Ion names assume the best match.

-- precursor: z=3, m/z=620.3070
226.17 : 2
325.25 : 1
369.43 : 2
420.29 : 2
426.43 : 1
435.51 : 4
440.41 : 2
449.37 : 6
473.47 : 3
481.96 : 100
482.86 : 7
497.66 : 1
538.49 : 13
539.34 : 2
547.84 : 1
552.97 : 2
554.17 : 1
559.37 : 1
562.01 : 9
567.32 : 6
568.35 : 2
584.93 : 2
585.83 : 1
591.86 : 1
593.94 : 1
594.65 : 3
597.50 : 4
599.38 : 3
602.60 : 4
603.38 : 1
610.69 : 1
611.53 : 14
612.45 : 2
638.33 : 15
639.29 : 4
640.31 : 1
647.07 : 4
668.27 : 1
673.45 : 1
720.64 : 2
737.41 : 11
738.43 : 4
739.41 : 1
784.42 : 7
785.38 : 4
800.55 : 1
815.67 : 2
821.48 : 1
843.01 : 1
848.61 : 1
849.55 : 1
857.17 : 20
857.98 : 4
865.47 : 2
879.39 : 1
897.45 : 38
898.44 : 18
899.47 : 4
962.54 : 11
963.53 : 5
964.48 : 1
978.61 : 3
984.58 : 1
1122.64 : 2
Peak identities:
| m/z | ion |
|---|---|
| 369.43 | y6²⁺ |
| 420.29 | y3 |
| 449.37 | b7²⁺ |
| 481.96 | y8²⁺ |
| 538.49 | y9²⁺ |
| 562.01 | b9²⁺ |
| 567.32 | y4 |
| 568.35 | y4 isotope |
| 611.53 | b10²⁺ |
| 638.33 | y5 |
| 639.29 | y5 isotope |
| 647.07 | b11²⁺ |
| 720.64 | b12²⁺ |
| 737.41 | y6 |
| 738.43 | y6 isotope |
| 784.42 | b6 |
| 785.38 | b6 isotope |
| 857.17 | b14²⁺ |
| 865.47 | y7 |
| 897.45 | b7 |
| 898.44 | b7 isotope |
| 962.54 | y8 |
| 963.53 | y8 isotope |
What it could be:
#1 TKEDFYLPQVAM[+15.9949]C[+57.0215]LK, 0.99
Modifications: oxidation on M12 and carbamidomethylation on C13; Error: -0.7 ppm; Matched intensity: 79%; Bonds covered: 8 of 14; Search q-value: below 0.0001; Protein match: Proline betaine:corrinoid methyltransferase (mtpB, P0DX09); Residues: 146-160; Species: Eubacterium limosum; Measured neutral mass: 1857.899 Da; Residues the ladder does not order: T1-Y6, C13-L14

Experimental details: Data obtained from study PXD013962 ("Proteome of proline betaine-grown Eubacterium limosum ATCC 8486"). The analysed material came from Eubacterium limosum. Sample conditions: strain: ATCC 8486; material: cells; medium: defined medium with 50 mM proline betaine; treatment: growth substrate proline betaine. Digest: trypsin. Mass spectrometer: Orbitrap Fusion. Expect fragment mass errors of up to 0.5 m/z.